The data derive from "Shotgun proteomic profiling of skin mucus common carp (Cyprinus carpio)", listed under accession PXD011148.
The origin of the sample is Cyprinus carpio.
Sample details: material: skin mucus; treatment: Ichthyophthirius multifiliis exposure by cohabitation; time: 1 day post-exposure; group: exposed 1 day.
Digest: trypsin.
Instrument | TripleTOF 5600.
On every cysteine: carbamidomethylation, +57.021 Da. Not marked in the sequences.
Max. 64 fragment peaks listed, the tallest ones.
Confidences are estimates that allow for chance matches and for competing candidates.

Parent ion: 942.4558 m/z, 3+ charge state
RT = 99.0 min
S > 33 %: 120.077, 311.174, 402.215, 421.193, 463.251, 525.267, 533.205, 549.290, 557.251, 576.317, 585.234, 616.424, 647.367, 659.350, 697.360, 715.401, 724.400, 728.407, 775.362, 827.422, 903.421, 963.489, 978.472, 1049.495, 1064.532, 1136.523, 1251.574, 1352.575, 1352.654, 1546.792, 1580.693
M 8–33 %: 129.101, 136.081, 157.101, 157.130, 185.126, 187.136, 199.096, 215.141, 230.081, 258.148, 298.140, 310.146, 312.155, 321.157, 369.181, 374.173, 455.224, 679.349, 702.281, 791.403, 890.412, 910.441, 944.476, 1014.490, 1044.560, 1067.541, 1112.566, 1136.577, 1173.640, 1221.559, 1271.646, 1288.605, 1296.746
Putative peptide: ALSWGSLLGCSIDITDSADSEAITSQK
Posterior probability: 90%
PTMs: only the fixed ones
Elemental formula: C119H193N31O46S
Calculated monoisotopic mass: 2824.3437 Da
Matched intensity: 27%
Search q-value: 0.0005
Peak labels:
129.101: y_1-18
157.130: a_2
185.126: b_2
258.148: y_2-17
463.251: y_4
525.267: y_10^2
647.367: y_6
697.360: b_7-18
978.472: y_9
1049.495: y_10
1136.523: y_11
1251.574: y_12
1580.693: y_15